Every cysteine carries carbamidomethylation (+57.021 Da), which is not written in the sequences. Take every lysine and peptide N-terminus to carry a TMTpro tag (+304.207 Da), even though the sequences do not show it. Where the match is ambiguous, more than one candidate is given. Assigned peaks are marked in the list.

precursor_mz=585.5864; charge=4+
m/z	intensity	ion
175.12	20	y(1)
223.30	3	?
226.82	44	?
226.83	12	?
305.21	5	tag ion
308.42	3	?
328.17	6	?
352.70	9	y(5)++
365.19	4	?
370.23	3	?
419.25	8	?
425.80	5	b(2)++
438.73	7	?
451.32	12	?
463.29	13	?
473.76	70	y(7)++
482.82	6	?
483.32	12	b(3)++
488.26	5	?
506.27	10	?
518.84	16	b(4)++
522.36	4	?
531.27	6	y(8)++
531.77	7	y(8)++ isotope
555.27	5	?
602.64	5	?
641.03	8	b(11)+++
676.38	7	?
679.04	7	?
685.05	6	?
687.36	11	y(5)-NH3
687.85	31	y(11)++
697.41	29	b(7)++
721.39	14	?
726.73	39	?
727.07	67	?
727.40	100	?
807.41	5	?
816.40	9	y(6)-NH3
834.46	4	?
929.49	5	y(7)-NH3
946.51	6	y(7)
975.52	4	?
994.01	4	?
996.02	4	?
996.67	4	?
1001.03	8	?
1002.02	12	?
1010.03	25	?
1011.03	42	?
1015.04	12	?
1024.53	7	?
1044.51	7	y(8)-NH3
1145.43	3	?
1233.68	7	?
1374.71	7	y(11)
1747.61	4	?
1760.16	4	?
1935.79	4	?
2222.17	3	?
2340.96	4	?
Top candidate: LKDALEDLEREMIR
Assignment confidence: 99%
Modified residues: only the fixed ones | Calculated mass: 2338.3176 Da | Residues whose order the peaks leave open: L1-K2, L5-E6, L8-E9, R10-E11, M12-I13

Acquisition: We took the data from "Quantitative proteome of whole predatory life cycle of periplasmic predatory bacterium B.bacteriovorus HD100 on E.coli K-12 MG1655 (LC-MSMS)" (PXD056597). The material is from Bdellovibrio bacteriovorus HD100. Proteins were cut into peptides with trypsin. The data come from Orbitrap Fusion Lumos.